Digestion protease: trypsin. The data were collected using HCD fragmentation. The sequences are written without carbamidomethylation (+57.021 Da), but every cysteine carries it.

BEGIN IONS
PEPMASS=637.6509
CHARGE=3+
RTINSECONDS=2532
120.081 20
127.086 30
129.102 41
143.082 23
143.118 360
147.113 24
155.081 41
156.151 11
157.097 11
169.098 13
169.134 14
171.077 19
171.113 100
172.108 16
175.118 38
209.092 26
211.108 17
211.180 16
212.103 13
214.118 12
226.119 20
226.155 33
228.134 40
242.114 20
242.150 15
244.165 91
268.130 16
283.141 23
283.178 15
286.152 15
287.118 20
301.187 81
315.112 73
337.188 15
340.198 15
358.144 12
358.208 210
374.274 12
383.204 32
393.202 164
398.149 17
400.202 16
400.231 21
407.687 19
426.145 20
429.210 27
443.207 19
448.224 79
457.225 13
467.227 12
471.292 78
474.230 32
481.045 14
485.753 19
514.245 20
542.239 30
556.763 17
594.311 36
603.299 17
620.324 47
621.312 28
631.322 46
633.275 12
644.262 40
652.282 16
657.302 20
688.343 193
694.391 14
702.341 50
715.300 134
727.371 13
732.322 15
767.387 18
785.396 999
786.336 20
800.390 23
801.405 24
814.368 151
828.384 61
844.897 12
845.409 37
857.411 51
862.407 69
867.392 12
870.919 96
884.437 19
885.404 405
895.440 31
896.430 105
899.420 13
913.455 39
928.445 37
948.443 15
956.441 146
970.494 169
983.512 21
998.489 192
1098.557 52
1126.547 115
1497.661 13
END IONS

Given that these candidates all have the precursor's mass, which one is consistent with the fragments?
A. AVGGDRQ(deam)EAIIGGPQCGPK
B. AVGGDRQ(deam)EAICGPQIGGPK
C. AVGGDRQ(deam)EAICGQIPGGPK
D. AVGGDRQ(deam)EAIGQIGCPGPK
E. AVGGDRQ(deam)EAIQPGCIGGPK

Answer: E, AVGGDRQ(deam)EAIQPGCIGGPK. Compare the matched b and y ions: 13 for A, 15 for B, 14 for C, 13 for D and 19 for E.

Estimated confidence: very strong, 99%
Peak annotations:
ion	m/z
internal-PG-CO	127.09
y1-H2O	129.10
a2	143.12
y1	147.11
internal-PG	155.08
internal-VG	157.10
b2	171.11
internal-GGP	212.10
internal-VGG	214.12
internal-QP	226.12
y2-H2O	226.16
b3	228.13
internal-IQ	242.15
y2	244.17
internal-QPG	283.14
y3-H2O	283.18
internal-RQ(deam)	286.15
y3	301.19
internal-PGC	315.11
y4-H2O	340.20
y4	358.21
y8++	393.20
b8++	407.69
b9++	443.21
y5	471.29
internal-PGCIGG	542.24
b12-H2O++	603.30
y6	631.32
y7	688.34
y8	785.40
b8	814.37
a9	857.41
y17-NH3++	862.41
b9-H2O	867.39
y17++	870.92
b9	885.40
y9-NH3	896.43
y9	913.46
a10	970.49
b10	998.49
a11	1098.56
b11	1126.55